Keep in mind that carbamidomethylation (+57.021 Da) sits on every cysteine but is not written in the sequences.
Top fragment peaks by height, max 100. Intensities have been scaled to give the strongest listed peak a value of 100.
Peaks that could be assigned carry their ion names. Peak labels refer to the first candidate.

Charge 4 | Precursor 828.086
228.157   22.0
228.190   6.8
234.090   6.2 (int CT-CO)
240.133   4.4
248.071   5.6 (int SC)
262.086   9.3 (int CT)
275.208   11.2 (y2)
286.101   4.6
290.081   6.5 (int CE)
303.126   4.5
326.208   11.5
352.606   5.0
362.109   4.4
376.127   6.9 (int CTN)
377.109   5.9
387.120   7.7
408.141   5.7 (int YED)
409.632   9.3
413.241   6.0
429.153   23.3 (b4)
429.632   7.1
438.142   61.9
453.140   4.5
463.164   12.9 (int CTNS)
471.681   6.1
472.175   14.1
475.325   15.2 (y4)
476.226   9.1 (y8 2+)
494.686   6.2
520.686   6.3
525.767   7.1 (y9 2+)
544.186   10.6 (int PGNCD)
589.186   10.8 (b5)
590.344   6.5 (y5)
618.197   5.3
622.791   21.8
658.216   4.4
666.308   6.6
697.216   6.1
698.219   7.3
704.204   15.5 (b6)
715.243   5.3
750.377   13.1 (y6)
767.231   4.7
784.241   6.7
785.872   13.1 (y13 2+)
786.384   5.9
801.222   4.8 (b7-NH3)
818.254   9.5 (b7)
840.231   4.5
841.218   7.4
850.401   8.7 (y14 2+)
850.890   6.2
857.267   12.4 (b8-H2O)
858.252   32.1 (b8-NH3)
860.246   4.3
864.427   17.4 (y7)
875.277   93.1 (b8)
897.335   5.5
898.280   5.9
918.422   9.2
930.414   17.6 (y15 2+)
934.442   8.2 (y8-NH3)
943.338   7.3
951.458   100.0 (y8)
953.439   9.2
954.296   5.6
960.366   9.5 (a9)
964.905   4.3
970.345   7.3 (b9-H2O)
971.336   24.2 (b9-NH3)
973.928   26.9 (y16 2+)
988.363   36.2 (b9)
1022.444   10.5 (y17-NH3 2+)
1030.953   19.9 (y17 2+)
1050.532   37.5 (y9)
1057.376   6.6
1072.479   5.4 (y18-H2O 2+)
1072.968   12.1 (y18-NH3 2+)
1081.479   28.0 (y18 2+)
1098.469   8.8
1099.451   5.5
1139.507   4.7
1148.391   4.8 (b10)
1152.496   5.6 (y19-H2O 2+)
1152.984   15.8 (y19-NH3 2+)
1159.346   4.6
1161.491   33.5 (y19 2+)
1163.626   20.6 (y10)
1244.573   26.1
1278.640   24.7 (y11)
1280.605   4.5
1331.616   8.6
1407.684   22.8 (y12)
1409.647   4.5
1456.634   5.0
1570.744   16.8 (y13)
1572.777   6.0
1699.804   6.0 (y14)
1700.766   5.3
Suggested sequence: CPGNCDNGLCTNSCEYEDLVSNCDSLKK
Match confidence: highly likely, 90%
Other possibilities: PCGNCDNGLCTNSCEYEDLVSNCDSLKK (less likely, 5%)
Molecular formula: C129H205N39O53S5; Monoisotopic mass: 3308.3148 Da; Share of listed intensity explained: 67%; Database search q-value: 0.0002; Protein's organism: Equus caballus; Residues the ladder does not order: C1-N4, S25-L26

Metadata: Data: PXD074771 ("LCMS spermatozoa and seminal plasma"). Origin (species): Equus caballus. Proteolytic enzyme: trypsin. Spectra were acquired by HCD fragmentation; the instrument was Q Exactive HF.